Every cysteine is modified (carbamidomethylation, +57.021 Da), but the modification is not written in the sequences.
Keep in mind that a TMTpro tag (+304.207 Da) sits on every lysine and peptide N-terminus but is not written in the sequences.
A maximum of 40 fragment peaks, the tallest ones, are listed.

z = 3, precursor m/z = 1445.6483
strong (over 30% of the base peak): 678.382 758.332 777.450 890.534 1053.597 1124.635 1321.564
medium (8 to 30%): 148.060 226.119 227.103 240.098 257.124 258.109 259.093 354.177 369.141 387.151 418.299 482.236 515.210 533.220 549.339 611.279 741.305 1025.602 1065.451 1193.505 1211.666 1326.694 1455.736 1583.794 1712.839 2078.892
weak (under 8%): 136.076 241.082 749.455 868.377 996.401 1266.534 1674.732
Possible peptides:
1. LMEVLYASDEQEGQTEEPEVEEQTHDQQPQQQEE | secure, 99%
Modified residues: only the fixed ones | Elemental formula: C174[13C]7H277N45[15N]2O74S | Calculated mass: 4333.9253 Da | Mass error: -0.5 ppm | Cleavages seen: 17 of 33
Annotation: 890.53 [b5]; 758.33 [y6]; 777.45 [b4]; 1053.60 [b6]; 1124.64 [b7]; 678.38 [b3]; 1326.69 [b9]; 1712.84 [b12]; 1455.74 [b10]; 354.18 [int QQP]; 418.30 [b1]; 741.31 [y6-17]; 387.15 [y3-18]; 226.12 [int QP]; 611.28 [int PQQQE]; 1211.67 [b8]; 240.10 [int EQ-18]; 482.24 [int QQPQ]; 549.34 [b2]; 515.21 [y4-18]; 1583.79 [b11]; 227.10 [int EP]; 2078.89 [y17]; 259.09 [y2-18]; 148.06 [y1]; 257.12 [int QQ]; 533.22 [y4]; 1025.60 [a6]; 258.11 [int EQ]; 136.08 [Y immonium]; 868.38 [y7-18]; 1266.53 [y10]; 749.46 [a4]

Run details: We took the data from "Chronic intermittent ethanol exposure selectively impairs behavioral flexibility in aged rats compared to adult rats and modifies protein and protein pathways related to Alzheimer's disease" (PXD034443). The sample is from Rattus norvegicus. Sample conditions: material: hippocampus; time: aged (70 weeks old at start); tmt mix: ethanol gavage and water gavage rats; fraction: 13. The peptides result from digestion with trypsin. The spectra were recorded on Q Exactive HF.